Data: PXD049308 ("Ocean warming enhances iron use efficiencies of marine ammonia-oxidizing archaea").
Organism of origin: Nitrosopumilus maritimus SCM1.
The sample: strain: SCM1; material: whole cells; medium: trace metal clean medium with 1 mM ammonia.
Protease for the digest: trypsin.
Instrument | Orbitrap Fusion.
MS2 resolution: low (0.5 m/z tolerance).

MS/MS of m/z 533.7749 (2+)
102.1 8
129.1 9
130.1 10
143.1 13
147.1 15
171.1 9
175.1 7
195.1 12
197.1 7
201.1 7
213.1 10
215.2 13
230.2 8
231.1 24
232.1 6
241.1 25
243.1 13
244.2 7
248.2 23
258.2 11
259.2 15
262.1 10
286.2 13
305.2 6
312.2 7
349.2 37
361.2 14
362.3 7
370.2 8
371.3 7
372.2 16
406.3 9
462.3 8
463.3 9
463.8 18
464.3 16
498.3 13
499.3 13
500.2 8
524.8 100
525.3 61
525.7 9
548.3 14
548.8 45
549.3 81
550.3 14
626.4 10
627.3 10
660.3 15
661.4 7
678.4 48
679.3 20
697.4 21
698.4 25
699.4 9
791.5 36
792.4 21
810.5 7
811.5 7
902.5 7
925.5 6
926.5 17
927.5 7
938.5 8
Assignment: QFLESISDK
Confidence: near certain
Bond coverage: 8 of 8
Protein match: Thermosome (Nmar_1792, A9A3Y8)
Residues: 141-149
Observed mass: 1065.535 Da
Assignments: 147.1 is y1, 262.1 is y2, 349.2 is y3, 462.3 is y4, 549.3 is y5, 678.4 is y6, 791.5 is y7, 938.5 is y8, 129.1 is y1-H2O, 130.1 is y1-NH3, 660.3 is y6-H2O, 258.2 is b2-H2O, 259.2 is b2-NH3, 372.2 is b3-NH3, 902.5 is b8-H2O, 248.2 is a2, 361.2 is a3, 524.8 is p-H2O 2+, 550.3 is y5 13C, 679.3 is y6 13C, 792.4 is y7 13C